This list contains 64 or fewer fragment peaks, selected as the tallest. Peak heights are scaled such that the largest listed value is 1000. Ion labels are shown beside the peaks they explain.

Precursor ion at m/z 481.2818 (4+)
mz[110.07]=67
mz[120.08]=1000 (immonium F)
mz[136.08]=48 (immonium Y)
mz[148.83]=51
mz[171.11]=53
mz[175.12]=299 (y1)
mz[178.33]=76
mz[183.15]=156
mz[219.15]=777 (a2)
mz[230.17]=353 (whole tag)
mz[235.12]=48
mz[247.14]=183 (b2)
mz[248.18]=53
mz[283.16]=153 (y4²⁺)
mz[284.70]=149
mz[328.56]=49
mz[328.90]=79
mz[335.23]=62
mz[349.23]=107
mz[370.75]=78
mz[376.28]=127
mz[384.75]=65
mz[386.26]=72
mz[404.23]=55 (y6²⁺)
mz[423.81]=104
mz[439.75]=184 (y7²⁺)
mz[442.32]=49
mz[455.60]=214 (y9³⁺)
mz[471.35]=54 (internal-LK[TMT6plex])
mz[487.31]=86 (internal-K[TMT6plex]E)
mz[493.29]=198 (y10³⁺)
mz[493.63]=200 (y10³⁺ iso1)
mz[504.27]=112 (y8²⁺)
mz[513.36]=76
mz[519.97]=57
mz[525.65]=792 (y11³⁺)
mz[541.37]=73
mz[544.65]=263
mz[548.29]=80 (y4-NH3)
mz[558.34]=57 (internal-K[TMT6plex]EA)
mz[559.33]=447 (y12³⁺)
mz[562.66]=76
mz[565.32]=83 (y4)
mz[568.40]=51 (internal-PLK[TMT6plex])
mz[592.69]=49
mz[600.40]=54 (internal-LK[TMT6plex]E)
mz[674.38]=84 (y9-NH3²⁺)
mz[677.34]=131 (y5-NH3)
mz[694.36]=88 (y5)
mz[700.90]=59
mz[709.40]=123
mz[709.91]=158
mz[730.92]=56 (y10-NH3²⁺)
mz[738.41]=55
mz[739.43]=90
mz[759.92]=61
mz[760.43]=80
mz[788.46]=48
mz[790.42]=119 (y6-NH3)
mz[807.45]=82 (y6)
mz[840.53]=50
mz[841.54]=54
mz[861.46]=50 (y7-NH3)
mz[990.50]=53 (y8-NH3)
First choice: FVTPLK[TMT6plex]EALEAYRR, probability 99%
PTMs: a TMT 6/10/11-plex tag on K6; Theoretical neutral mass: 1921.0988 Da; Precursor mass error: -0.4 ppm; Cleavages seen: 10 of 13; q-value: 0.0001; From protein: DNA polymerase epsilon subunit 3 (POLE3, Q9NRF9); Location: 81-94; Observed mass: 1921.098 Da; Residues whose order the peaks leave open: F1-V2, A11-R13

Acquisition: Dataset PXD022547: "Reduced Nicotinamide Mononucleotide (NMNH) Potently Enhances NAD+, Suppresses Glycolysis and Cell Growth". The biological source of the sample is Homo sapiens. The study tests whether reduced nicotinamide mononucleotide (NMNH) raises NAD+ and NADH more strongly than NMN and how it affects glycolysis, the TCA cycle and cell growth. Proteomics of human cultured cells treated with NMNH or control used TMT sixplex labelling, so each run holds a mix of conditions, apparently split into HPLC fractions. Proteolysis: trypsin. For these measurements the instrument was Orbitrap Fusion Lumos and fragmentation was done by HCD.